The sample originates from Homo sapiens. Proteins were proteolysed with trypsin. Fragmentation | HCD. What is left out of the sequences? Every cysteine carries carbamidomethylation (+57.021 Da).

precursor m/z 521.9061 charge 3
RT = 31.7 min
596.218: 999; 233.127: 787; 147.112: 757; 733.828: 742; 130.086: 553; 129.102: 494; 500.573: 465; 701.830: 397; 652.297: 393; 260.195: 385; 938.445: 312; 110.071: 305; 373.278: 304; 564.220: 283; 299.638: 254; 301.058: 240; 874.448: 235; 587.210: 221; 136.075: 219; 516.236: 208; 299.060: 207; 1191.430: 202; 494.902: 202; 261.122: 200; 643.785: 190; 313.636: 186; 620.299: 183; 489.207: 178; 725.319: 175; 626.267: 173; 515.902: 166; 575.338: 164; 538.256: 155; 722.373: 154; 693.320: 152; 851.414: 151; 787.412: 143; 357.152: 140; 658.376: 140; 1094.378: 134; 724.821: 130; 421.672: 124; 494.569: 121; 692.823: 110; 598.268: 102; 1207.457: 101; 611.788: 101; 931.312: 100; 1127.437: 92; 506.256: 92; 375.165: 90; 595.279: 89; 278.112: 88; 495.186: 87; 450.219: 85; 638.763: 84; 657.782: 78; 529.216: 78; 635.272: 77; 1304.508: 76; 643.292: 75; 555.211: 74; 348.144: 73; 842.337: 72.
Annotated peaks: b10^2 at 596.218; a2 at 233.127; y1 at 147.112; y12^2 at 733.828; y1-NH3 at 130.086; y1-H2O at 129.102; p-CH4SO^3 at 500.573; y12-CH4SO^2 at 701.830; y11^2 at 652.297; y2 at 260.195; y8 at 938.445; imm(H) at 110.071; y3 at 373.278; y8-CH4SO at 874.448; b10-H2O^2 at 587.210; imm(Y) at 136.075; p-H2O^3 M+1 at 516.236; b10 at 1191.430; b2 at 261.122; y11-NH3^2 at 643.785; b5^2 at 313.636; y11-CH4SO^2 at 620.299; b4 at 489.207; y12-NH3^2 at 725.319; b5 at 626.267; p-H2O^3 at 515.902; y5 at 575.338; y9^2 at 538.256; y6 at 722.373; y7 at 851.414; y7-CH4SO at 787.412; b6^2 at 357.152; y6-CH4SO at 658.376; y12-H2O^2 at 724.821; b7^2 at 421.672; a5 at 598.268; b10-CH4SO at 1127.437; y9-CH4SO^2 at 506.256; b3 at 375.165; y10^2 at 595.279; internal-YN at 278.112; b8^2 at 495.186; internal-YNNH at 529.216; b11 at 1304.508; y11-H2O^2 at 643.292; b6-H2O^2 at 348.144; b7 at 842.337
Candidate peptides:
1. PYNNHSEM[+15.9949]SDLLK - 99%
Modifications: oxidation on M8
Calculated monoisotopic mass: 1562.7035 Da
Error: -4.5 ppm
Bonds covered: 11 of 12
Protein: m7GpppN-mRNA hydrolase (DCP2, Q8IU60)
Residues: 300-312
Precursor neutral mass: 1562.696 Da